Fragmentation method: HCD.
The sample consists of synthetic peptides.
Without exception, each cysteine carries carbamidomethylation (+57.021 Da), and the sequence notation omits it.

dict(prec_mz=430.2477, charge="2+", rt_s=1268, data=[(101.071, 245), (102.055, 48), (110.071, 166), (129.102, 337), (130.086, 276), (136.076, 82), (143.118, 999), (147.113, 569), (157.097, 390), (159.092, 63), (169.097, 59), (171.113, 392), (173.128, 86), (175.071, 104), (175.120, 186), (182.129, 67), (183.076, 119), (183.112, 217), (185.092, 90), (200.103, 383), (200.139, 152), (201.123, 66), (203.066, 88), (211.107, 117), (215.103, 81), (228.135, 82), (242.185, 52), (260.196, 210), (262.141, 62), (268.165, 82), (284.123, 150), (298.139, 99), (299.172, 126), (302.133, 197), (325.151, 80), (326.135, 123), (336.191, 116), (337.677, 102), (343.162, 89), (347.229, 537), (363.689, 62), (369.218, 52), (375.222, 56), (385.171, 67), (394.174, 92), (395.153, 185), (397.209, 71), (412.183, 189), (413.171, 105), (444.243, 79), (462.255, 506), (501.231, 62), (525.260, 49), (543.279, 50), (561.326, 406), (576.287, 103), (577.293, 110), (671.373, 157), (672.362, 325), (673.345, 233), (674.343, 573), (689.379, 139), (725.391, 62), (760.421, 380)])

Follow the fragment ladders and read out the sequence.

The precursor sits at m/z 430.2477 with charge 2+, so the neutral mass is 858.481 Da.

The y series is read from the C-terminus and starts from water plus a proton (19.018):
y1 147.113: +128.095 = K
y2 260.196: +113.083 = L/I
y3 347.229: +87.033 = S
y4 462.255: +115.026 = D
y5 561.326: +99.071 = V
y6 689.379: +128.053 = Q
y7 760.421: +71.042 = A
Delta (MH+ - last y): 99.07 = V

We read the b series from the N-terminus, starting from a proton (1.007):
b2 171.113: +170.106 = tentatively A + V, or G + L/I, order unknown
b3 299.172: +128.059 = Q

Spectrum assigned to VAQVDSLK (calc. 858.481 Da). Telling L from I takes more than these masses.

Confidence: 99%
Explained peaks:
a2: 143.118
y1: 147.113
y3: 347.229
y4: 462.255
y5: 561.326
b2: 171.113
internal AQ: 200.103
y7: 760.421
y1-H2O: 129.102
y6-NH3: 672.362
y1-NH3: 130.086
immonium Q: 101.071
internal SL-H2O: 183.112
y2: 260.196
internal VDS: 302.133
y6-H2O: 671.373
internal QV-CO: 200.139
internal VDS-H2O: 284.123
y6: 689.379
b3: 299.172
y6-H2O²⁺: 336.191
internal DS-CO: 175.071
internal QVD: 343.162
internal DS: 203.066
internal SL-CO: 173.128
internal QV: 228.135
internal VD: 215.103
y4-H2O: 444.243
internal SL: 201.123
y2-H2O: 242.185